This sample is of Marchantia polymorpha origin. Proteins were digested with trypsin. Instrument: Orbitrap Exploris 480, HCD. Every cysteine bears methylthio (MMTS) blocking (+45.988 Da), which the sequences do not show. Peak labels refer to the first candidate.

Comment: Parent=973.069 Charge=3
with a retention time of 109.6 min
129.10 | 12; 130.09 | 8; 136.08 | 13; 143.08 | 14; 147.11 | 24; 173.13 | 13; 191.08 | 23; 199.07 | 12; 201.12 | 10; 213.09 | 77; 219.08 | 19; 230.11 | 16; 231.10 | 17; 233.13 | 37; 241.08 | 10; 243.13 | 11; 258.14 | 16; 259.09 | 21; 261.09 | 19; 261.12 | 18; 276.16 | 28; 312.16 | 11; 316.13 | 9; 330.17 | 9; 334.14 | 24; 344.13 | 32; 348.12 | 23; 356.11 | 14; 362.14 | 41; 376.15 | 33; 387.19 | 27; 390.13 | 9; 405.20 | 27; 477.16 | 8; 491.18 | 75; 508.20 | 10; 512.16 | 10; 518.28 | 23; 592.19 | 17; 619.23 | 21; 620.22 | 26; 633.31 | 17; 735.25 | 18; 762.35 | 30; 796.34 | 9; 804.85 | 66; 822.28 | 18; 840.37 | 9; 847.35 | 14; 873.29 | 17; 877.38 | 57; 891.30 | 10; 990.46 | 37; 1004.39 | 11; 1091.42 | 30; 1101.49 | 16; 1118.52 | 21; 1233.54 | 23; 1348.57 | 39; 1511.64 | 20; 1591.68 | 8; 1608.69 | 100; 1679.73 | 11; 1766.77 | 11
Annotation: 129.10 y1-H2O, 130.09 y1-NH3, 136.08 immonium Y, 147.11 y1, 173.13 int. SL-CO, 191.08 int. SM-CO, 201.12 int. SL, 213.09 b2-H2O, 219.08 int. SM, 231.10 b2, 233.13 int. PY-CO, 241.08 int. EE-H2O, 243.13 int. LE, 258.14 y2-H2O, 259.09 int. EE, 261.09 int. ME, 261.12 int. PY, 276.16 y2, 312.16 int. SLE-H2O, 330.17 int. SLE, 334.14 a3, 344.13 b3-H2O, 348.12 int. SME, 362.14 b3, 376.15 int. PYD, 387.19 y3-H2O, 390.13 int. MEE, 405.20 y3, 477.16 int. SMEE, 491.18 b4, 518.28 y4, 619.23 int. PYDDQ, 620.22 b5, 633.31 y5, 735.25 b6, 762.35 y6, 796.34 y13-NH3^2, 804.85 y13^2, 822.28 b7, 840.37 y14^2, 877.38 y7, 891.30 b8-H2O, 990.46 y8, 1004.39 b9-H2O, 1101.49 y9-NH3, 1118.52 y9, 1233.54 y10, 1348.57 y11, 1511.64 y12, 1608.69 y13, 1679.73 y14, 1766.77 y15
Peptide call: (ac)-TSMEEDSSLESAPYDDQLDEDIEEK, 0.99
Chemical formula: C119H181N27O56S
Calculated mass: 2916.1866 Da
Backbone bonds with an ion: 21 of 24
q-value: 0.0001
Protein: PCI domain-containing protein (Mp_6g06620, A0AAF6BP81)
Protein positions: 2-26
Species: Marchantia polymorpha
Stretches of unproven order: T1-S2, S8-E10